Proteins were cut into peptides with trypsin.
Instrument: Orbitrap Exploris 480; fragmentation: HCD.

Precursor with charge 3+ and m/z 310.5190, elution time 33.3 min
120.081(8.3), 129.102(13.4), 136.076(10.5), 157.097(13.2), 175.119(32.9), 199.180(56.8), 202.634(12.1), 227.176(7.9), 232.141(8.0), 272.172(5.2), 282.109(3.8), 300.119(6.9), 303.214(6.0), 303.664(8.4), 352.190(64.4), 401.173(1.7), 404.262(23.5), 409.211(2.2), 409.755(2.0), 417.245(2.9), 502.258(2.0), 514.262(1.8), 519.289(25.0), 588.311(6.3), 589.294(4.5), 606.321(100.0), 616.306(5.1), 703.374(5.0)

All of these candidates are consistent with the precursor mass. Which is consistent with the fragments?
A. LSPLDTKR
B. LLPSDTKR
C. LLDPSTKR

Result: B, LLPSDTKR. b and y ions matched in the spectrum: 5 for A, 10 for B and 7 for C.

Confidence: 99%
Explained peaks:
y5: 606.32
y6(2+): 352.19
a2: 199.18
y1: 175.12
y4: 519.29
y3: 404.26
y3(2+): 202.63
y5(2+): 303.66
b2: 227.18
int. PSD: 300.12
y5-18: 588.31
y2: 303.21
y6: 703.37
y5-17: 589.29
int. PSD-18: 282.11
y4-17: 502.26